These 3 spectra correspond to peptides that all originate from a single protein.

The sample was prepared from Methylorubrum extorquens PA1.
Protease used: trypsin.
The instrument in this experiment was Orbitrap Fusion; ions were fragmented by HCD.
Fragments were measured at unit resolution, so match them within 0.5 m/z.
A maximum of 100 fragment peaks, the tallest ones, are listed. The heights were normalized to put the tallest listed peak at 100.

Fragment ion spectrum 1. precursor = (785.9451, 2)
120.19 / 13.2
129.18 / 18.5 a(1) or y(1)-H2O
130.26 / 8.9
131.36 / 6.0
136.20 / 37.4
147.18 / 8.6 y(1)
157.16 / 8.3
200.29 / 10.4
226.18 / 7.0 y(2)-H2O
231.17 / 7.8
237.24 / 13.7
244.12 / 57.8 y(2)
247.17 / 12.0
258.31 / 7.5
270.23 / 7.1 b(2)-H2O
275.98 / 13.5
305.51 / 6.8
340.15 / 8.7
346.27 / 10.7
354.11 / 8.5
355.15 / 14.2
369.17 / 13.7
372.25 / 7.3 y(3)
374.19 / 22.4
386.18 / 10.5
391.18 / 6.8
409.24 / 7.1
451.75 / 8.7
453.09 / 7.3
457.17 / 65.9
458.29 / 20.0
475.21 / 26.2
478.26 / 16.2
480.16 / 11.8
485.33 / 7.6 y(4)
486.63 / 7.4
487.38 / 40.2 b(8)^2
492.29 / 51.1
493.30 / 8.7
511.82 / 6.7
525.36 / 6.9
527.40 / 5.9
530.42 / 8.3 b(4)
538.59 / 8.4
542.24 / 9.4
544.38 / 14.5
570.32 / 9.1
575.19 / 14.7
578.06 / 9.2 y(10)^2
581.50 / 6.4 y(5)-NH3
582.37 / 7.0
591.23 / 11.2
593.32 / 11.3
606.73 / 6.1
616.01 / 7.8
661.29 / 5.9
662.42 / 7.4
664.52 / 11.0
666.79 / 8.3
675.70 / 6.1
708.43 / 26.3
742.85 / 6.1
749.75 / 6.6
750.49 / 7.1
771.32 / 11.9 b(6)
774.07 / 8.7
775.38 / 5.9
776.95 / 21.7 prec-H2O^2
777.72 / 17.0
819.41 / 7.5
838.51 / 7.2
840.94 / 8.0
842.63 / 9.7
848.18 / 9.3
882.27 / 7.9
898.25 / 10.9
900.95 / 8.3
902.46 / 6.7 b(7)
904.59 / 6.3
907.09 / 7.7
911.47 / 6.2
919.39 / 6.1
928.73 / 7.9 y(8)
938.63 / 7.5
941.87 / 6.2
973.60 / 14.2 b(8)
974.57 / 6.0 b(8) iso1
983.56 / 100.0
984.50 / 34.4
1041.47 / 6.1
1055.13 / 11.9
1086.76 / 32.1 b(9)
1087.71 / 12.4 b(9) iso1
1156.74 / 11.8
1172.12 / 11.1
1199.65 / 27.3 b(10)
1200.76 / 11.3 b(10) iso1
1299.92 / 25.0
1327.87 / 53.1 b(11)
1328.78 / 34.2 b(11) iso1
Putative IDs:
1. RMEILQMALLQPK (99%)

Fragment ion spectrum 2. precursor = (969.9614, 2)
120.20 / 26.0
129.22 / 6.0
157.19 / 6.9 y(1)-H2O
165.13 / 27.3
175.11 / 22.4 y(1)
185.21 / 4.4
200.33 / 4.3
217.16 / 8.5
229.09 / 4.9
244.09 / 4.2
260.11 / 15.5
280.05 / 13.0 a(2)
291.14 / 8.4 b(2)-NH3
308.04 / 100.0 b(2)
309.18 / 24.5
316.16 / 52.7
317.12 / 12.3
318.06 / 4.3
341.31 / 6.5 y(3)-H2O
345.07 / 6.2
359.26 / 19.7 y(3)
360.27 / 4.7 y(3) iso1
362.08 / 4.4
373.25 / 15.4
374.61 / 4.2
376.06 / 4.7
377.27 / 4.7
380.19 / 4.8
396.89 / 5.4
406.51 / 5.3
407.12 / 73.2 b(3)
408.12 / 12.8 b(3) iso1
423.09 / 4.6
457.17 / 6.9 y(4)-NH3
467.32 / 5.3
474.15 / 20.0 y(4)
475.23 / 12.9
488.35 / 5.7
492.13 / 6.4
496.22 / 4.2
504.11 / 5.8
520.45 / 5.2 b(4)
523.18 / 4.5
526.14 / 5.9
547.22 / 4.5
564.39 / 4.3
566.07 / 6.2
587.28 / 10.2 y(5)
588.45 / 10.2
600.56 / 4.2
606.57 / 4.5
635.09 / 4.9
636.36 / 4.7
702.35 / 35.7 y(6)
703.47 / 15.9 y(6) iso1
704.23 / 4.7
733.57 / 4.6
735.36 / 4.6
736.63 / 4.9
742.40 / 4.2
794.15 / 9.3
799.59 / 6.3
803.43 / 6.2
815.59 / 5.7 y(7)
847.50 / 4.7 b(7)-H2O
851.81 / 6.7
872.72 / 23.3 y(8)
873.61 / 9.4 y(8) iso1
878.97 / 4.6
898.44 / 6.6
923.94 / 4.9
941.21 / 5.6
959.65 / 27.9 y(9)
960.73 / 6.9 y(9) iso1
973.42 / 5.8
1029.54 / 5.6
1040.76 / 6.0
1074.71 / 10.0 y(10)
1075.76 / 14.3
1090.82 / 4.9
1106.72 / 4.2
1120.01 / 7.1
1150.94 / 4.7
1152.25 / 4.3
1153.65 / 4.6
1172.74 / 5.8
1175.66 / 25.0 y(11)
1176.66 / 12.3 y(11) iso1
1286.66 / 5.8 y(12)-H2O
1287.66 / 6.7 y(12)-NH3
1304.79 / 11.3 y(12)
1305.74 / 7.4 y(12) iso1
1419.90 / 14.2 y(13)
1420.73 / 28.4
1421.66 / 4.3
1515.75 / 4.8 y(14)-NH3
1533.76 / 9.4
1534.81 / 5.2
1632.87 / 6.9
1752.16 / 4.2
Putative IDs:
1. FC(+57.02)VLDETDSGLDIDALR (99%)

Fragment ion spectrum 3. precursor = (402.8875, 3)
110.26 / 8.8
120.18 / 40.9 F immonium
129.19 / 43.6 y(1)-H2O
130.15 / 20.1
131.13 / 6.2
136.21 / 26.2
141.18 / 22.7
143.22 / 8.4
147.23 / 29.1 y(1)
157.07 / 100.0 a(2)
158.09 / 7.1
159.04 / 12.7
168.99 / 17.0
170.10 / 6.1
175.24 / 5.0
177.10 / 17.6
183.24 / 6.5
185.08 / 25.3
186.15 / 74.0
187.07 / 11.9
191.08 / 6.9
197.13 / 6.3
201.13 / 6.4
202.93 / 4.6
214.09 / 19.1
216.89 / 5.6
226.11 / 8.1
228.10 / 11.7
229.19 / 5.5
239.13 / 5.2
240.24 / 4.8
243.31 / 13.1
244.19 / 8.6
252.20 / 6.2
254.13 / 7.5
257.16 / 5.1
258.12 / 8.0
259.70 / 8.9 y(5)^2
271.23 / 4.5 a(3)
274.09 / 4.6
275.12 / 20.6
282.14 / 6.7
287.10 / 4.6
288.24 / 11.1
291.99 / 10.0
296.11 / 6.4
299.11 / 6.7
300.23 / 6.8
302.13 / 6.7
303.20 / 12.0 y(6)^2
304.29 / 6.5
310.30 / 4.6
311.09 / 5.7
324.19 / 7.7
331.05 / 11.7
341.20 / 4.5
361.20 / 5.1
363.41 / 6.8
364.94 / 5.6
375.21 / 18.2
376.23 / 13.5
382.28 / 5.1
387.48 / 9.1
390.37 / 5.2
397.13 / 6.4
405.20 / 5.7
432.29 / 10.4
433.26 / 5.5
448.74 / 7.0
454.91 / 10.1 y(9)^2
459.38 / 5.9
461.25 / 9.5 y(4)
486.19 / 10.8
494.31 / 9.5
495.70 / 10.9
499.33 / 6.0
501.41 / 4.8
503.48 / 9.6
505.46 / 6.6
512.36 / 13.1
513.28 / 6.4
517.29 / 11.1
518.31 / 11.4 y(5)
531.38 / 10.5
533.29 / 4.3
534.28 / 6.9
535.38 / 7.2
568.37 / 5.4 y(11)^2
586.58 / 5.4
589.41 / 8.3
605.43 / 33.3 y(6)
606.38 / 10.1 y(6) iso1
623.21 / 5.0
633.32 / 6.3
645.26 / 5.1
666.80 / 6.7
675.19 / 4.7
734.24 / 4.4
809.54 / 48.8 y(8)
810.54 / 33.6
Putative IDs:
1. ALNVGFSGGEKK (99%)

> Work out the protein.
Fe-S cluster assembly ATPase SufC (sufC, A0A1S1P444).

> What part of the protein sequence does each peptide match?
ALNVGFSGGEKK (141-152), RMEILQMALLQPK (153-165), FCVLDETDSGLDIDALR (166-182).

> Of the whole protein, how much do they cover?
Sequence coverage: 42/250 residues, 17%.